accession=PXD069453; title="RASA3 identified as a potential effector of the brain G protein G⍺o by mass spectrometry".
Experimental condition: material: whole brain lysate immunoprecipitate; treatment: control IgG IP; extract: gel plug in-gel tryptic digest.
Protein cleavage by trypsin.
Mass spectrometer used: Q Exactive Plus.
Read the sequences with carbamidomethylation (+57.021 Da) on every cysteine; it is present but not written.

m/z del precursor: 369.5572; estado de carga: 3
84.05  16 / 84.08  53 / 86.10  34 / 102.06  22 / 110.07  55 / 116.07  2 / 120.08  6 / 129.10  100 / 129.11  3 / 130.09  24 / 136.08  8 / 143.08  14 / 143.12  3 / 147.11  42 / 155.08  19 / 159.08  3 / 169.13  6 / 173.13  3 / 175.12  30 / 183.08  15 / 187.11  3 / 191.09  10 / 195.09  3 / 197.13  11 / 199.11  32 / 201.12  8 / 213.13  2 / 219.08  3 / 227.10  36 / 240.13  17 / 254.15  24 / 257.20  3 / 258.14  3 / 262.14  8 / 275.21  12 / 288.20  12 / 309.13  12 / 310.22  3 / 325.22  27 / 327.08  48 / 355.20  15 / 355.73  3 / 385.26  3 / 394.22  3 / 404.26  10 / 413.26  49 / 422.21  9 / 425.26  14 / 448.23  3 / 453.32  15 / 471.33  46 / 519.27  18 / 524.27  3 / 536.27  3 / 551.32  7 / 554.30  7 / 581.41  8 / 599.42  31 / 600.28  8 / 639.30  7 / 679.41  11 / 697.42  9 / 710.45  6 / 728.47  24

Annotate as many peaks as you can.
{"147.11": "y1", "275.21": "y2", "471.33": "y4", "599.42": "y5", "728.47": "y6", "413.26": "y7++", "183.08": "b2", "129.10": "y1-H2O", "130.09": "y1-NH3", "257.20": "y2-H2O", "453.32": "y4-H2O", "710.45": "y6-H2O", "355.73": "y6-H2O++", "404.26": "y7-H2O++", "84.05": "a1", "155.08": "a2", "254.15": "a3", "325.22": "int. KPV", "355.20": "int. PEK", "551.32": "int. PEKPV", "679.41": "int. PEKPVK", "84.08": "imm. K-NH3", "102.06": "imm. E"}

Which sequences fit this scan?
(-17.03)-QAVPEKPVKK
How sure: 99%
Further peaks fit a co-eluting peptide: HGNIEEHLR/3 at m/z 368.86, with y1 175.12, b2 195.09, y2 288.20, b3 309.13, b4 422.21, y3 425.26, y4 554.30